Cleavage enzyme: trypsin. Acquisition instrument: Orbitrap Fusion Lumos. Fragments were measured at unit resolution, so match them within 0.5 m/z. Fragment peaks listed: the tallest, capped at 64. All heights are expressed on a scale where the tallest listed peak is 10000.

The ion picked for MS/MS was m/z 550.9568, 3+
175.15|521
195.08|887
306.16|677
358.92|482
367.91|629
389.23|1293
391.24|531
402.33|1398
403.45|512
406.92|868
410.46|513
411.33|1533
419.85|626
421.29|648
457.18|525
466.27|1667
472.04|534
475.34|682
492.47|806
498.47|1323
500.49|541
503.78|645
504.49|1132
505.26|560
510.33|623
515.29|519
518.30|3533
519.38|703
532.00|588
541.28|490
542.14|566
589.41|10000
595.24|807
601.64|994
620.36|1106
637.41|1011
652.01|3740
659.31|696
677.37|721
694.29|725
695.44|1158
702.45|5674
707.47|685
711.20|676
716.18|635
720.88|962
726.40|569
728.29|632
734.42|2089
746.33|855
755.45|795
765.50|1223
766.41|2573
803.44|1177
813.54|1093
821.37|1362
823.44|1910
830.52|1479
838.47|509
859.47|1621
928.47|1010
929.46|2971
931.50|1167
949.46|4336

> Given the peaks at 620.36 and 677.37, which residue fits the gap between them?
Here the gap is 57.01, a match for glycine (G) with its residue mass of 57.02.

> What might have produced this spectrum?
{"GHPVGATGGSQIAELTR": "near certain, 99%"}

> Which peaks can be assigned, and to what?
175.15 = y1+, 195.08 = b2+, 367.91 = b9++, 389.23 = y3+, 391.24 = b4+, 402.33 = b10-H2O++, 411.33 = b10++, 466.27 = b11-H2O++, 475.34 = b11++, 518.30 = y4+, 589.41 = y5+, 620.36 = b7+, 659.31 = b8-H2O+, 677.37 = b8+, 702.45 = y6+, 734.42 = b9+, 803.44 = b10-H2O+, 813.54 = y7-NH3+, 821.37 = b10+, 830.52 = y7+, 931.50 = b11-H2O+, 949.46 = b11+

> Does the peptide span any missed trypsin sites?
None were missed.

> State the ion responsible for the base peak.
Peak m/z 589.41 -> y5+: the last 5 residues (AELTR), charge 1+.